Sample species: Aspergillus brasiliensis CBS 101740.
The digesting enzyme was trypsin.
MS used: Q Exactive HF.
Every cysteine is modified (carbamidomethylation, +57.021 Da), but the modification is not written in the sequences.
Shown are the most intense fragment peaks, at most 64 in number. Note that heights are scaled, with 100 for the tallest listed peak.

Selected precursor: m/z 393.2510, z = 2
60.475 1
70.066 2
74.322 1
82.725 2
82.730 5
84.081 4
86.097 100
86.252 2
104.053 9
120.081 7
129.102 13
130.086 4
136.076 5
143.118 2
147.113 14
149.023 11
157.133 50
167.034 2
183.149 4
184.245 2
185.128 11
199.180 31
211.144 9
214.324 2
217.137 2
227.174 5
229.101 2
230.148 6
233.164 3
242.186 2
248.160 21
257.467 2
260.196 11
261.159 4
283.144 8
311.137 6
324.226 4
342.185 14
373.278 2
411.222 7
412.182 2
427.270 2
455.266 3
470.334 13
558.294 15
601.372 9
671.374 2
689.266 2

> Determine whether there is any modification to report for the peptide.
Modifications to report: none.

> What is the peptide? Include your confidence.
1. AIMPIIK - very strong

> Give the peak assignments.
147.113: y1 +K
260.196: y2 +I
373.278: y3 +I
470.334: y4 +P
601.372: y5 +M
185.128: b2 +AI
129.102: y1-H2O
130.086: y1-NH3
242.186: y2-H2O
157.133: a2
183.149: internal PI-CO
199.180: internal II-CO
211.144: internal PI
227.174: internal II
229.101: internal MP
324.226: internal PII
342.185: internal IMP
455.266: internal IMPI
70.066: Imm-P
84.081: Imm-K-NH3
86.097: Imm-L/I
104.053: Imm-M

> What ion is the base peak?
The peak at m/z 86.097 is Imm-L/I: the immonium ion of leucine or isoleucine.

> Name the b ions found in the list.
b2.

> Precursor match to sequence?
The calculated m/z comes out at 393.2513, for an error of -0.8 ppm.